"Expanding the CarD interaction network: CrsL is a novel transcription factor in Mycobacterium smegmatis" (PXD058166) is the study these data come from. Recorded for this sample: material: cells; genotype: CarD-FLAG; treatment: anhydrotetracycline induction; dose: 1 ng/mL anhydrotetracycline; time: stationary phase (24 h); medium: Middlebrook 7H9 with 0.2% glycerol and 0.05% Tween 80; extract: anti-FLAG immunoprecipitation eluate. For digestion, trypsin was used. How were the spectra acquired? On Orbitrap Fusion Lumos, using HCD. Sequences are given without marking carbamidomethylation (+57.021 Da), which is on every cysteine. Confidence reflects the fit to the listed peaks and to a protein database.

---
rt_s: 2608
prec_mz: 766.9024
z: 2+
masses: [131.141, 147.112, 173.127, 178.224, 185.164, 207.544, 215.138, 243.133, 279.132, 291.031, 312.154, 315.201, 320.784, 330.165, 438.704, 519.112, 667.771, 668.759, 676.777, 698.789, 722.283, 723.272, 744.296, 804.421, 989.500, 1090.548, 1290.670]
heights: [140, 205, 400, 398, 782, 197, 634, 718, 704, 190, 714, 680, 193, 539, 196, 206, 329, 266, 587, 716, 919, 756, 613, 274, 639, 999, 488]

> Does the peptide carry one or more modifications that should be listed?
Modifications to report: none.

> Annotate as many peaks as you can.
147.112 (y1+ +K), 315.201 (y3+ +PA), 804.421 (y7+), 989.500 (y9+ +GQ), 1090.548 (y10+ +T), 1290.670 (y12+ +SI), 243.133 (b2+ +IE), 330.165 (b3+ +S), 312.154 (b3-H2O+), 215.138 (a2+)

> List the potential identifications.
IESITGQFLNDPAK
Probability correct: 0.99
Also possible: none in contention

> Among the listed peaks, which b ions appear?
b2 and b3.

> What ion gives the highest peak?
For m/z 1090.548, the assignment is y10+: the last 10 residues (TGQFLNDPAK), charge 1+.

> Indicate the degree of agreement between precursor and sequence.
Calculation gives m/z 766.9014, hence an error of +1.3 ppm.

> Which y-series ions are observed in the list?
y1, y3, y7, y9, y10 and y12.